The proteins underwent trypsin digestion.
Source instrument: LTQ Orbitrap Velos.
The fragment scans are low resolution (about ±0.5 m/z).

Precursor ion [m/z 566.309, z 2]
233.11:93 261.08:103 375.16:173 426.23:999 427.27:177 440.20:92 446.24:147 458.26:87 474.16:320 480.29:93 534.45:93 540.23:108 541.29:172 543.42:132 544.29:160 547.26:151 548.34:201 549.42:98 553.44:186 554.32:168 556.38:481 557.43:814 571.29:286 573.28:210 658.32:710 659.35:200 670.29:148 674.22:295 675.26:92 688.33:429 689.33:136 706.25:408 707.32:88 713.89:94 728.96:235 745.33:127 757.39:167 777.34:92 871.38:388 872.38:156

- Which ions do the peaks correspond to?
  233.11 = a_2 | 261.08 = b_2 | 375.16 = b_3 | 446.24 = a_4 | 474.16 = y_4 or b_4 | 544.29 = b_5-NH3 | 557.43 = parent-H2O²⁺ | 571.29 = y_5 | 658.32 = y_6 | 659.35 = y_6+i | 757.39 = y_7 | 871.38 = y_8 | 872.38 = y_8+i

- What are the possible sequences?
  FLNVSPAVER (prob. 95%)

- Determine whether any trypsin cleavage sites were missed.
  No, none.

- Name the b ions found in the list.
  b2 and b3.

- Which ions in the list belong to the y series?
  y5, y6, y7 and y8.